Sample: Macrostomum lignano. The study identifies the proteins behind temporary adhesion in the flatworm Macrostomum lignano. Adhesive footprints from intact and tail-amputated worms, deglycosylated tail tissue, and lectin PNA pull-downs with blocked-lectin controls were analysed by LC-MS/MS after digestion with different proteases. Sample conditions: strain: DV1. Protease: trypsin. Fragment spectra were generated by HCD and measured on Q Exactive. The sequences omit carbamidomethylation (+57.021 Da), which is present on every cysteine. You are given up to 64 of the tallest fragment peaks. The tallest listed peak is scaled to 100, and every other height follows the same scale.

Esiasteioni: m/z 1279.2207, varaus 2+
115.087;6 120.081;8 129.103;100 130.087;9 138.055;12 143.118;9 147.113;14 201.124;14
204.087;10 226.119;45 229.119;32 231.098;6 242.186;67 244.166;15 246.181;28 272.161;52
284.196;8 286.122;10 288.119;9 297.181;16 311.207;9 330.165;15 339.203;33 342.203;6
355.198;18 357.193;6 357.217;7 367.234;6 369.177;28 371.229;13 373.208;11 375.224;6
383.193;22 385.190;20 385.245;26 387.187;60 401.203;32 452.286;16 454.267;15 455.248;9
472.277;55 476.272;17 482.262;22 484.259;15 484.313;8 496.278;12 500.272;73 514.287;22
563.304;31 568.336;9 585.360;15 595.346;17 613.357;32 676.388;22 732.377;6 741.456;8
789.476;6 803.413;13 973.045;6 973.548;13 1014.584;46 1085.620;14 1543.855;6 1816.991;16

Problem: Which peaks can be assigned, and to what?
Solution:
147.11 → y1 +K
246.18 → y2 +V
375.22 → y3 +E
476.27 → y4 +T
563.30 → y5 +S
676.39 → y6 +L
789.48 → y7 +I
1014.58 → y9 +PQ
1085.62 → y10 +A
1816.99 → y17
973.05 → y18^2 +K
229.12 → b2 +VE
330.17 → b3 +T
387.19 → b4 +G
500.27 → b5 +I
613.36 → b6 +L
741.46 → b7 +K
1543.86 → b15
129.10 → y1-18
130.09 → y1-17
357.22 → y3-18
369.18 → b4-18
482.26 → b5-18
595.35 → b6-18
201.12 → a2
472.28 → a5
585.36 → a6
226.12 → internal-PQ
231.10 → internal-ET
242.19 → internal-LK
272.16 → internal-TGI
284.20 → internal-GIL
286.12 → internal-PGM
288.12 → internal-ETG
339.20 → internal-PQI
385.19 → internal-PGMV
385.25 → internal-TGIL
401.20 → internal-ETGI
452.29 → internal-PQIL
484.26 → internal-PGMVV
120.08 → imm. F
973.55 → y18^2 isotope

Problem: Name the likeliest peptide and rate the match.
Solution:
#1 VETGILKPGMVVTFAPQILSTEVK (99%)

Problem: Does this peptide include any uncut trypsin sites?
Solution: No missed cleavages.

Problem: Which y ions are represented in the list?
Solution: y1, y2, y3, y4, y5, y6, y7, y9, y10, y17 and y18.

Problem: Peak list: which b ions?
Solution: b2, b3, b4, b5, b6, b7 and b15.